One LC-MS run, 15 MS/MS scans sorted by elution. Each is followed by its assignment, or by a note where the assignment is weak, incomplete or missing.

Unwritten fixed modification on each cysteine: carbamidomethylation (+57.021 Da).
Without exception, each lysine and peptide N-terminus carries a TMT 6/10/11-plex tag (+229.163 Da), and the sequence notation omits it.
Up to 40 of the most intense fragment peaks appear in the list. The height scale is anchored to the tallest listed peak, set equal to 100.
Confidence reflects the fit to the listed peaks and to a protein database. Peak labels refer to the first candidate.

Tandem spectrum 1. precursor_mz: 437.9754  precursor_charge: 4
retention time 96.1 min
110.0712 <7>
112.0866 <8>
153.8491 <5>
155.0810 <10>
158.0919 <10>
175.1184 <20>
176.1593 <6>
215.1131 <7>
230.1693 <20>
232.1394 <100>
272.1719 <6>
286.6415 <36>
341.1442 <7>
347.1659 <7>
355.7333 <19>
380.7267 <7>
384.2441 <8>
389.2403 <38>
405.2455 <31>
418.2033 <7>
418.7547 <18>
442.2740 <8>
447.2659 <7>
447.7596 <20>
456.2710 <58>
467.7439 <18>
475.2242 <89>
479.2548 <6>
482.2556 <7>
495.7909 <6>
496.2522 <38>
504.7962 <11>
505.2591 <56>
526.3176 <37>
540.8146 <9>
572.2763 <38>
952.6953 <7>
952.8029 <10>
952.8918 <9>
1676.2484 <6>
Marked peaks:
ion	m/z
y1 +R	175.1184
y2 +G	232.1394
y3 +D	347.1659
y4 +A	418.2033
y5 +G	475.2242
y6 +P	572.2763
y6(2+)	286.6415
b7(2+)	505.2591
y1-NH3	158.0919
y2-NH3	215.1131
b4-H3PO4(2+)	355.7333
b5-H3PO4(2+)	384.2441
b6-H2O(2+)	467.7439
b7-H3PO4(2+)	456.2710
b7-H2O(2+)	496.2522
b8-H3PO4(2+)	504.7962
GP internal	155.0810
PGAD internal	341.1442
Imm-R-NH3	112.0866
cleaved tag	230.1693
Candidate sequences: {"RRVS(+79.97)GSGPAPGADGR": "99%"}

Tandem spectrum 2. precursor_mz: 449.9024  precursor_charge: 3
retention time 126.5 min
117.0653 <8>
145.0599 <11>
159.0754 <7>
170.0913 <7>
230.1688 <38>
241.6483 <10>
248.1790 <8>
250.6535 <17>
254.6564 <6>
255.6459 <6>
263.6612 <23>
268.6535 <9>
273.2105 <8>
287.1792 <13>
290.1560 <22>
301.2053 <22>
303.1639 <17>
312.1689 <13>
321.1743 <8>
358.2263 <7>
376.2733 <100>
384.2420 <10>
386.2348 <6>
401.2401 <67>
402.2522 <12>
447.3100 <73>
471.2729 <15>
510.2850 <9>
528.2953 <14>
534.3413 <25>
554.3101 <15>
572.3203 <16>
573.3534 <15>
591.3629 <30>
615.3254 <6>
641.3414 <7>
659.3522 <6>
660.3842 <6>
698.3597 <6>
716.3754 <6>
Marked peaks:
ion	m/z
y1 +K	376.2733
y2 +A	447.3100
y3 +S	534.3413
y4 +G	591.3629
b1 +A	301.2053
b2 +T	402.2522
y4-H2O	573.3534
y4-H2O(2+)	287.1792
y5-H2O	660.3842
b2-H2O	384.2420
b3-H3PO4	471.2729
b4-H3PO4	572.3203
b5-H3PO4	659.3522
b6-H3PO4	716.3754
a1	273.2105
SG-CO internal	117.0653
SG internal	145.0599
SA internal	159.0754
cleaved tag	230.1688
Candidate sequences: {"ATS(+79.97)TSGSAK": "60%", "ATSTS(+79.97)GSAK": "25%", "ATST(+79.97)SGSAK": "10%"}

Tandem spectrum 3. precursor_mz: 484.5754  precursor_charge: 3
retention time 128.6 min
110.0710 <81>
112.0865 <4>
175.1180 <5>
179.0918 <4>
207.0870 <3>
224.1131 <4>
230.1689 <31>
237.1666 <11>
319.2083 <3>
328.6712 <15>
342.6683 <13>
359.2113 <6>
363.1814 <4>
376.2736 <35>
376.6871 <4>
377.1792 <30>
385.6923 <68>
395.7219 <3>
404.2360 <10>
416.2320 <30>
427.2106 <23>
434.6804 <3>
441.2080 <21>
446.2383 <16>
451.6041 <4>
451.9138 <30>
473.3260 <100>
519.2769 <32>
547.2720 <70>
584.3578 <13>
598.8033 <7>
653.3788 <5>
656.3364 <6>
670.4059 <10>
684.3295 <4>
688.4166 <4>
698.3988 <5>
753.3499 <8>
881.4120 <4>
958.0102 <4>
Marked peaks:
ion	m/z
y1 +K	376.2736
y2 +P	473.3260
y2(2+)	237.1666
b1 +E	359.2113
b2 +G	416.2320
b3 +M	547.2720
b4 +H	684.3295
b4(2+)	342.6683
y3-NH3	584.3578
y4-H3PO4	670.4059
y5-H3PO4(2+)	404.2360
b5-H3PO4	753.3499
b5-H3PO4(2+)	377.1792
b6-H3PO4	881.4120
b6-H3PO4(2+)	441.2080
a3	519.2769
a4	656.3364
p-H3PO4(3+)	451.9138
Imm-H	110.0710
cleaved tag	230.1689
Candidate sequences: {"EGMHS(+79.97)QPK": "99%"}

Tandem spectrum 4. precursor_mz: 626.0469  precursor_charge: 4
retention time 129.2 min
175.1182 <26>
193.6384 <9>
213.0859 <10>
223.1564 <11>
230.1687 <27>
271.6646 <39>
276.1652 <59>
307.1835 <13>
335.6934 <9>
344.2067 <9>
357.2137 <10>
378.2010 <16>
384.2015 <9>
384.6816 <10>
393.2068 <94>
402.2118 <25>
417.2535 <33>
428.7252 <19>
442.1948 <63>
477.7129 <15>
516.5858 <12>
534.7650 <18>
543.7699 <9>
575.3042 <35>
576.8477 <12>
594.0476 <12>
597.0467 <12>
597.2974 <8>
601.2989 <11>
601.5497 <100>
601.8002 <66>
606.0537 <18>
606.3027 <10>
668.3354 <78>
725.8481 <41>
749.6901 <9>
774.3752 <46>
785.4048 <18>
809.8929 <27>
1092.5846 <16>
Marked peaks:
ion	m/z
y1 +R	175.1182
y2 +T	276.1652
y5(2+) +KAE	417.2535
y8 +SGD	1092.5846
y9(2+) +G	575.3042
y11(2+) +GE	668.3354
y12(2+) +D	725.8481
y13(2+) +P	774.3752
y13(3+)	516.5858
y14(2+) +A	809.8929
b1(2+) +R	193.6384
b5(2+)	384.6816
b6(2+) +D	442.1948
b7(2+) +A	477.7129
b3-H3PO4(2+)	271.6646
b4-H3PO4(2+)	307.1835
b5-H3PO4(2+)	335.6934
b6-H3PO4	785.4048
b6-H3PO4(2+)	393.2068
b7-H3PO4(2+)	428.7252
b9-H3PO4(2+)	534.7650
p-H3PO4(4+)	601.5497
PD internal	213.0859
cleaved tag	230.1687
p-H3PO4(4+) iso1	601.8002
Candidate sequences: {"RSS(+79.97)AGDAPDGEGSGDKAETR": "70%", "RS(+79.97)SAGDAPDGEGSGDKAETR": "30%"}

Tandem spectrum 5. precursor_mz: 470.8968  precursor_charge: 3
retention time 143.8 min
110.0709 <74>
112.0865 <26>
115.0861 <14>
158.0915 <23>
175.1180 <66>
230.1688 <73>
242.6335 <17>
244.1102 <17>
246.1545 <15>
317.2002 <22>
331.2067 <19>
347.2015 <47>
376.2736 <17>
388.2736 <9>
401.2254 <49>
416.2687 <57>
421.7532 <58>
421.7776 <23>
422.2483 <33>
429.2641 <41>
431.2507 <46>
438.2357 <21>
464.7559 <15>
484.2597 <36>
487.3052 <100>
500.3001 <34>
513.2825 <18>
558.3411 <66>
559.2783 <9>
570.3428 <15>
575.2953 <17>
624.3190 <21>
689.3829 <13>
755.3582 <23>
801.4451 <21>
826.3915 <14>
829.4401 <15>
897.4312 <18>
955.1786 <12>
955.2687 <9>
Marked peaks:
ion	m/z
y1 +R	175.1180
y2 +A	246.1545
y3 +T	347.2015
y4 +H	484.2597
y4(2+)	242.6335
b1 +S	317.2002
b2 +V	416.2687
b3 +A	487.3052
b4 +A	558.3411
b5 +M	689.3829
y1-NH3	158.0915
y6-H3PO4	624.3190
y7-H3PO4	755.3582
y8-H3PO4	826.3915
y9-H3PO4	897.4312
b7-H3PO4	829.4401
a2	388.2736
p-H3PO4(3+)	438.2357
Imm-H	110.0709
Imm-R-NH3	112.0865
cleaved tag	230.1688
Candidate sequences: {"SVAAMS(+79.97)AHTAR": "99%"}

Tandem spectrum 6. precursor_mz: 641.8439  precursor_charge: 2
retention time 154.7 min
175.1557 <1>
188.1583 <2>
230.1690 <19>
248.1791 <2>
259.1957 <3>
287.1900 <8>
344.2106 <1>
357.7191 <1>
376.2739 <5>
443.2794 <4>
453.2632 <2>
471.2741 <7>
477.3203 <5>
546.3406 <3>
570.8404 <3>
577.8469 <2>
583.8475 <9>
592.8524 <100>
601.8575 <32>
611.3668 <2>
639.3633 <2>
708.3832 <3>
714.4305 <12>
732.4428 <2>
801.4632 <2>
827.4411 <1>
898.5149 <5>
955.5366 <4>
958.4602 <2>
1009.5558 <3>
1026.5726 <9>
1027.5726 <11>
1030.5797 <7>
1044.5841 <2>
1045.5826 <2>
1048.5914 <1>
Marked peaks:
ion	m/z
y1 +K	376.2739
y2 +T	477.3203
b1 +G	287.1900
b3 +PS	471.2741
b5 +PA	639.3633
y3-H3PO4	546.3406
y5-H3PO4	714.4305
y5-H3PO4(2+)	357.7191
y6-H3PO4	801.4632
y7-H3PO4	898.5149
b3-H2O	453.2632
b6-H3PO4	708.3832
a1	259.1957
a3	443.2794
a5	611.3668
p-H3PO4(2+)	592.8524
cleaved tag	230.1690
Candidate sequences: {"GPSPAS(+79.97)TK": "95%"}

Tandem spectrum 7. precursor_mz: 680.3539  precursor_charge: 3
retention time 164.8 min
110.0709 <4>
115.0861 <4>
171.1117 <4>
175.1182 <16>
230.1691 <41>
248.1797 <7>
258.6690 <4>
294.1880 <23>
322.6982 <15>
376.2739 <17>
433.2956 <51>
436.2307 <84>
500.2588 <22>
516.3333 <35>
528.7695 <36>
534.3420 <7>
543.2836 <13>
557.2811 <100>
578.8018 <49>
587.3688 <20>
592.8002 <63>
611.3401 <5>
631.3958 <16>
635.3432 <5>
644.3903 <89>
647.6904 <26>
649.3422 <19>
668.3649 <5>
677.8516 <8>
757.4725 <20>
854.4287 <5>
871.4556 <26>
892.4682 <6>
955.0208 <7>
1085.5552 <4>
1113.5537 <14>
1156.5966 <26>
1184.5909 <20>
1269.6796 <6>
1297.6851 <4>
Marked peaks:
ion	m/z
y1 +K	376.2739
y2 +G	433.2956
b8	871.4556
b8(2+)	436.2307
b10(2+) +AG	500.2588
b11(2+) +G	528.7695
b12 +G	1113.5537
b12(2+)	557.2811
b13 +A	1184.5909
b13(2+)	592.8002
b14 +L	1297.6851
b14(2+)	649.3422
b15(2+) +G	677.8516
y3-H3PO4	516.3333
y3-H3PO4(2+)	258.6690
y4-H3PO4	587.3688
y4-H3PO4(2+)	294.1880
y5-H3PO4	644.3903
y5-H3PO4(2+)	322.6982
y6-H3PO4	757.4725
b5-NH3	611.3401
b6-NH3	668.3649
b8-NH3	854.4287
a12	1085.5552
a13	1156.5966
a14	1269.6796
p-H3PO4(3+)	647.6904
LG internal	171.1117
cleaved tag	230.1691
Candidate sequences: {"RGGAGGADAGGGALGAT(+79.97)GK": "99%"}

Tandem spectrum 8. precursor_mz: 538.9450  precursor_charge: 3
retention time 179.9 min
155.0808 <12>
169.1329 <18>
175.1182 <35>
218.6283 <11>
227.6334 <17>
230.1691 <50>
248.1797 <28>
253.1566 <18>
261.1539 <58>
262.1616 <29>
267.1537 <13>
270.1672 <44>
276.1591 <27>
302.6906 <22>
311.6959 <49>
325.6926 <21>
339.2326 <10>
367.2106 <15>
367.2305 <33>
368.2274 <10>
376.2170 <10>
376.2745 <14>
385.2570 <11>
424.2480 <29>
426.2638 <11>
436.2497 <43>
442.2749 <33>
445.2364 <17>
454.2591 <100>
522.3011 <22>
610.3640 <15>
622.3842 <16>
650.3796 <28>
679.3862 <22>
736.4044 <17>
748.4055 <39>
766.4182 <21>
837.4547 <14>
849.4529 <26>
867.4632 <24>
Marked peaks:
ion	m/z
y1 +R	175.1182
y3 +PL	385.2570
y4 +G	442.2749
y5(2+) +P	270.1672
y6 +A	610.3640
b1 +H	367.2305
b2 +S	454.2591
b2(2+)	227.6334
b3(2+) +P	276.1591
b4 +V	650.3796
b4(2+)	325.6926
b5(2+) +T	376.2170
y3-NH3	368.2274
y5-NH3	522.3011
y7-H3PO4	679.3862
y8-H3PO4	766.4182
y9-H3PO4	867.4632
b2-H2O	436.2497
b2-H2O(2+)	218.6283
b3-H2O(2+)	267.1537
b5-H2O(2+)	367.2106
a1	339.2326
a2	426.2638
a4	622.3842
PG internal	155.0808
cleaved tag	230.1691
Candidate sequences: {"HSPVTSS(+79.97)APGPLR": "90%", "HSPVTS(+79.97)SAPGPLR": "10%"}

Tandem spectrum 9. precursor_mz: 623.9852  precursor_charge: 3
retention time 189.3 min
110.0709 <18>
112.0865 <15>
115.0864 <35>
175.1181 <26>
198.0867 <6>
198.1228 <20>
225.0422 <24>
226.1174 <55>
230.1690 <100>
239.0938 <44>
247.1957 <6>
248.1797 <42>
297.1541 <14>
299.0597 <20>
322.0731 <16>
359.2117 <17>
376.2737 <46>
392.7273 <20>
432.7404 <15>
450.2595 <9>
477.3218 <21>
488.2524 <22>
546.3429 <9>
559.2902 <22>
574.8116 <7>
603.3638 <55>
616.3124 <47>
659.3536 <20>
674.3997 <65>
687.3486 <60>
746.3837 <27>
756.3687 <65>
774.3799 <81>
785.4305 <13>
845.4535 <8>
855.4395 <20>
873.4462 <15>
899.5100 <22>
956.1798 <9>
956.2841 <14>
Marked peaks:
ion	m/z
y1 +K	376.2737
y2 +T	477.3218
y13(2+)	756.3687
b1 +E	359.2117
b2 +E	488.2524
b3 +A	559.2902
b4 +G	616.3124
b5 +A	687.3486
b6 +S	774.3799
b7 +V	873.4462
y3-H3PO4	546.3429
y4-H3PO4	603.3638
y5-H3PO4	674.3997
y7-H3PO4	899.5100
y7-H3PO4(2+)	450.2595
b7-H2O	855.4395
a5	659.3536
a6	746.3837
a7	845.4535
PQ-CO internal	198.1228
PQ internal	226.1174
PQA internal	297.1541
cleaved tag	230.1690
Candidate sequences: {"EEAGASVPQAGS(+79.97)TK": "98%"}

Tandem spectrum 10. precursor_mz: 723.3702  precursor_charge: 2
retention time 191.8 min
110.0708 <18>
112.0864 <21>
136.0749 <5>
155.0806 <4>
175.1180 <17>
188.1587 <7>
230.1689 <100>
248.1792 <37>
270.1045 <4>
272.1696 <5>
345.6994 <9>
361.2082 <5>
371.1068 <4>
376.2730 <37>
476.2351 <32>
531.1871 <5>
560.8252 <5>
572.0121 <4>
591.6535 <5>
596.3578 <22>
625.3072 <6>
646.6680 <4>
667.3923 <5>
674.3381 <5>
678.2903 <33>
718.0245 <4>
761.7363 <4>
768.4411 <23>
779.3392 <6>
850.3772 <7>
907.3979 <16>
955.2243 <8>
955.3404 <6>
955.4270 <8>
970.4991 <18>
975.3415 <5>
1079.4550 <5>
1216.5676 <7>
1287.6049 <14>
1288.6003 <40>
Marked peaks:
ion	m/z
y1 +K	376.2730
y3 +GY	596.3578
y4 +A	667.3923
y5 +T	768.4411
y7 +SD	970.4991
b1 +M	361.2082
b2 +D	476.2351
b4 +SD	678.2903
b5 +T	779.3392
b6 +A	850.3772
b7 +G	907.3979
Imm-Y	136.0749
cleaved tag	230.1689
Candidate sequences: {"MDSDTAGYK": "99%"}

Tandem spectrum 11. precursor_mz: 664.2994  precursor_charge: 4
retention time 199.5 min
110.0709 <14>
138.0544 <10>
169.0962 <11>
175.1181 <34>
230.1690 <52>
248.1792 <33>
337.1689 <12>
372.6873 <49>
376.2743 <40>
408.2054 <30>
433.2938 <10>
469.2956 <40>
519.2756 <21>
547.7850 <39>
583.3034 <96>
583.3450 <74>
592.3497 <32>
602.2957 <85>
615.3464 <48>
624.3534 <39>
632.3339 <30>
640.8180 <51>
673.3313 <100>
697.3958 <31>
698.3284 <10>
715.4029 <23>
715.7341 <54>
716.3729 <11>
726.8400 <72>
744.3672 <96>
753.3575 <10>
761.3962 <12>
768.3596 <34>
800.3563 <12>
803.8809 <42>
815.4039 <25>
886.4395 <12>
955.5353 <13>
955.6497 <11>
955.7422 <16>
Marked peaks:
ion	m/z
y1 +R	175.1181
b4	602.2957
b5 +A	673.3313
b6 +A	744.3672
b7 +A	815.4039
b8 +A	886.4395
y10-H3PO4(2+)	519.2756
y11-H3PO4(2+)	547.7850
y12-H3PO4(2+)	583.3034
y13-H3PO4(2+)	640.8180
y14-H3PO4(2+)	698.3284
y15-H3PO4(2+)	726.8400
y16-H3PO4(2+)	800.3563
a6	716.3729
cleaved tag	230.1690
Candidate sequences: {"GAEDAAAAAM(+15.99)GDDAGPGIES(+79.97)SRGPR": "60%", "GAEDAAAAAM(+15.99)GDDAGPGIESS(+79.97)RGPR": "40%"}

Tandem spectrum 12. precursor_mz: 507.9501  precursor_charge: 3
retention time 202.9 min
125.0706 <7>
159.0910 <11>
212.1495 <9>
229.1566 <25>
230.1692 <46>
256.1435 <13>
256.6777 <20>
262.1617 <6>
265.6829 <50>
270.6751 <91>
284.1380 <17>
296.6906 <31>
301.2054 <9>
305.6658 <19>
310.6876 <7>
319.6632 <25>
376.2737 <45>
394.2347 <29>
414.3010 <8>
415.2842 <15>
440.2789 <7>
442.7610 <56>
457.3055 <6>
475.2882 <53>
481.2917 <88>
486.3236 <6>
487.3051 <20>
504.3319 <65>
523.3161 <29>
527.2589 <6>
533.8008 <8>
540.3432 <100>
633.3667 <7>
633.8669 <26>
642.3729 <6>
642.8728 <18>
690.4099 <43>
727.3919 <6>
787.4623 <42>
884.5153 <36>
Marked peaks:
ion	m/z
y1 +K	376.2737
y2 +Q	504.3319
y3 +W	690.4099
y4 +P	787.4623
y4(2+)	394.2347
y5 +P	884.5153
y5(2+)	442.7610
b1 +A	301.2054
b2 +R	457.3055
b2(2+)	229.1566
b3(2+) +T(+79.97)	319.6632
y2-H2O	486.3236
y2-NH3	487.3051
b2-NH3	440.2789
b3-H3PO4	540.3432
b3-H3PO4(2+)	270.6751
p-H3PO4(3+)	475.2882
PW-CO internal	256.1435
PW internal	284.1380
Imm-W	159.0910
cleaved tag	230.1692
Candidate sequences: {"ART(+79.97)PPWQK": "99%"}

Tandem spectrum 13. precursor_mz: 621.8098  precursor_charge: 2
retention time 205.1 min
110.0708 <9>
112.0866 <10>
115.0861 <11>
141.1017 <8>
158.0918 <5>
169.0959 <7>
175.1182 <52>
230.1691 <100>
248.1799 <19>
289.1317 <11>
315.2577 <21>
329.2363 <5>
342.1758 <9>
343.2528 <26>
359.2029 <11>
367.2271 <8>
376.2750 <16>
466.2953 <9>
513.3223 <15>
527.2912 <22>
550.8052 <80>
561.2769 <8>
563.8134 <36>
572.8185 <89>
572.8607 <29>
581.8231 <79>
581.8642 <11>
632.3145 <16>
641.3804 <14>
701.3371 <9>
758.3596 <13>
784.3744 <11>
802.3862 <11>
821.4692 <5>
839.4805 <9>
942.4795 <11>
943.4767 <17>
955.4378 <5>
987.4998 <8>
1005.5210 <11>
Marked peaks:
ion	m/z
y1 +R	175.1182
y5	561.2769
y6 +A	632.3145
b1 +I	343.2528
y1-NH3	158.0918
y2-NH3	289.1317
y7-H3PO4	701.3371
y8-H3PO4	802.3862
b3-H3PO4	513.3223
b5-H3PO4	641.3804
b7-H3PO4	839.4805
a1	315.2577
p-H3PO4(2+)	572.8185
Imm-R-NH3	112.0866
cleaved tag	230.1691
Candidate sequences: {"ITS(+79.97)AGPTMR": "90%", "IT(+79.97)SAGPTMR": "5%"}

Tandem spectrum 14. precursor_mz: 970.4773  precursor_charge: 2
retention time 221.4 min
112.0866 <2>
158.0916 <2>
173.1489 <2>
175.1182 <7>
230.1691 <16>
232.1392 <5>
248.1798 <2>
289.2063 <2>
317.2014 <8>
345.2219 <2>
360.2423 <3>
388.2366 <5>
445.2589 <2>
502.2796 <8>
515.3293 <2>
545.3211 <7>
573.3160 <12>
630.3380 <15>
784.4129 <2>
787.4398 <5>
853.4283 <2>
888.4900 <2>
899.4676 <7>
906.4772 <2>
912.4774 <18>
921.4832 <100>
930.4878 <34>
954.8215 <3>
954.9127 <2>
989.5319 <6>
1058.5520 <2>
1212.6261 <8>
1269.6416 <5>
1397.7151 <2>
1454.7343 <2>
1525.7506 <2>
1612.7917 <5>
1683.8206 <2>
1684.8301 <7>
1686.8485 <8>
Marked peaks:
ion	m/z
y1 +R	175.1182
y2 +G	232.1392
y3 +L	345.2219
y5 +GL	515.3293
y9	787.4398
y10 +T	888.4900
y11 +T	989.5319
b1 +S	317.2014
b2 +A	388.2366
b3 +G	445.2589
b4 +G	502.2796
b5 +A	573.3160
b6 +G	630.3380
b8 +PG	784.4129
y1-NH3	158.0916
y12-H3PO4	1058.5520
y14-H3PO4	1212.6261
y15-H3PO4	1269.6416
y17-H3PO4	1397.7151
y18-H3PO4	1454.7343
y19-H3PO4	1525.7506
b9-H3PO4	853.4283
a1	289.2063
a2	360.2423
a5	545.3211
p-H3PO4(2+)	921.4832
Imm-R-NH3	112.0866
cleaved tag	230.1691
Candidate sequences: {"SAGGAGPGS(+79.97)TTGGGTGLLGR": "98%"}

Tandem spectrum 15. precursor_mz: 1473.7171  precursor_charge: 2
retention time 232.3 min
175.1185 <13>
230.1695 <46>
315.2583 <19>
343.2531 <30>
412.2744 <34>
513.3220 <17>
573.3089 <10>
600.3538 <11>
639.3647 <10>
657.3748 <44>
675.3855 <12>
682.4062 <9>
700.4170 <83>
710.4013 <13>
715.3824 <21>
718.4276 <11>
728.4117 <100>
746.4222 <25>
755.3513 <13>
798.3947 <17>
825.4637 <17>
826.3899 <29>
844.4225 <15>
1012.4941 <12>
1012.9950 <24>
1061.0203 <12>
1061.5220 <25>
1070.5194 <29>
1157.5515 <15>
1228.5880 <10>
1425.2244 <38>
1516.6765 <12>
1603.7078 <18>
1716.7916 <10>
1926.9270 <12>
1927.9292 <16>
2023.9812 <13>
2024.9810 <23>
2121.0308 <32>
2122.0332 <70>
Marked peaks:
ion	m/z
y1 +R	175.1185
y6	573.3089
y8 +AA	715.3824
y9 +E	844.4225
y11 +PE	1070.5194
y12 +S	1157.5515
y13 +A	1228.5880
y16 +GCA	1516.6765
y17 +S	1603.7078
y18 +L	1716.7916
y20 +PI	1926.9270
y21 +P	2023.9812
y21(2+)	1012.4941
y22 +P	2121.0308
y22(2+)	1061.0203
b1 +L	343.2531
b5	755.3513
b6 +A	826.3899
b2-H3PO4	412.2744
b3-H3PO4	513.3220
b4-H3PO4	600.3538
b5-H3PO4	657.3748
b6-H3PO4	728.4117
b7-H3PO4	825.4637
a1	315.2583
a6	798.3947
cleaved tag	230.1695
y21(2+) iso1	1012.9950
y22(2+) iso1	1061.5220
y20 iso1	1927.9292
y21 iso1	2024.9810
y22 iso1	2122.0332
Candidate sequences: {"LS(+79.97)TSGAPPPILSGCAASPEEAAAAAGQR": "75%", "LSTS(+79.97)GAPPPILSGCAASPEEAAAAAGQR": "15%", "LST(+79.97)SGAPPPILSGCAASPEEAAAAAGQR": "10%"}

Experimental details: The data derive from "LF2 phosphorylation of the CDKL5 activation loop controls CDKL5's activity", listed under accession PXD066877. The sample is from Chlamydomonas reinhardtii. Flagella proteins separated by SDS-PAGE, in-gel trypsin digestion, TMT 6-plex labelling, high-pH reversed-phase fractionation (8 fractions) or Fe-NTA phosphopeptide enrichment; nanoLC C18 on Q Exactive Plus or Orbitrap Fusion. Recorded for this sample: method: TMT 6-plex, Q Exactive Plus. The proteins had been digested by trypsin. These are HCD spectra.